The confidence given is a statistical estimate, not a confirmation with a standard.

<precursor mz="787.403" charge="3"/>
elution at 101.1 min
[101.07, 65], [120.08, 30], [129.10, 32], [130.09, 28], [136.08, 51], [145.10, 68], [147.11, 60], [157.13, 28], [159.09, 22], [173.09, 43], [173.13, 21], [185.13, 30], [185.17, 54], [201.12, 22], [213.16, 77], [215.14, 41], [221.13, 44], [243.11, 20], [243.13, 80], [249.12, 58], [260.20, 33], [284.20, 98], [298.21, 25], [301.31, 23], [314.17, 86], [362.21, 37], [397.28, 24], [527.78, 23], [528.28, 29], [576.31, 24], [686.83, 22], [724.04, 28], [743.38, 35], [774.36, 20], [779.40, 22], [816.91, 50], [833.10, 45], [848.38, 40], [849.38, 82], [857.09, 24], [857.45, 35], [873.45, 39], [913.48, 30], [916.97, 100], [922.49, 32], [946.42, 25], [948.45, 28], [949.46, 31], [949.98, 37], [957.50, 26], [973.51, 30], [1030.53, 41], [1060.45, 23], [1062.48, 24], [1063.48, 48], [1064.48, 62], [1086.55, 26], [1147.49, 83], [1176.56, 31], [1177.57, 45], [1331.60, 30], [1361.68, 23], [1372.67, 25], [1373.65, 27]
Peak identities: 101.07 is imm Q, 120.08 is imm F, 129.10 is y1-18, 130.09 is y1-17, 136.08 is imm Y, 145.10 is a2, 147.11 is y1, 173.09 is b2, 260.20 is y2, 528.28 is b5, 686.83 is y11^2, 743.38 is y12^2, 816.91 is y13^2, 857.45 is b8-18, 873.45 is y14^2, 916.97 is y15^2, 973.51 is y16^2, 1030.53 is y17^2, 1372.67 is y11
Suggested sequence: TAQNLSIFLGSYRMPYEEIK
Confidence in the match: high, 99%
Competing matches: none found
Mods: none
Elemental formula: C107H166N26O32S
Matched intensity: 32%
Bond coverage: 10 of 19
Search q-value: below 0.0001
Protein match: Protein diaphanous homolog 2 (Diaph2, O70566)
Position in protein: 710-729
Measured neutral mass: 2359.187 Da
Residues whose order the peaks leave open: T1-A2, G10-E18
Probable co-eluting peptide: VLALLDVPDMTQEK/2 at m/z 786.42, with 213.16 is b2, 284.20 is b3, 397.28 is b4, 848.38 is y7, 1062.48 is y9

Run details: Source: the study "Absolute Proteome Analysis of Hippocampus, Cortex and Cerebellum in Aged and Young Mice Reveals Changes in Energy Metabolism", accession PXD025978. Organism(s): Mus musculus. Sample conditions: strain: C57BL/10J; extract: SDS lysate, MED FASP LysC and trypsin digest. The digestion used trypsin. These are HCD spectra acquired on Q Exactive HF.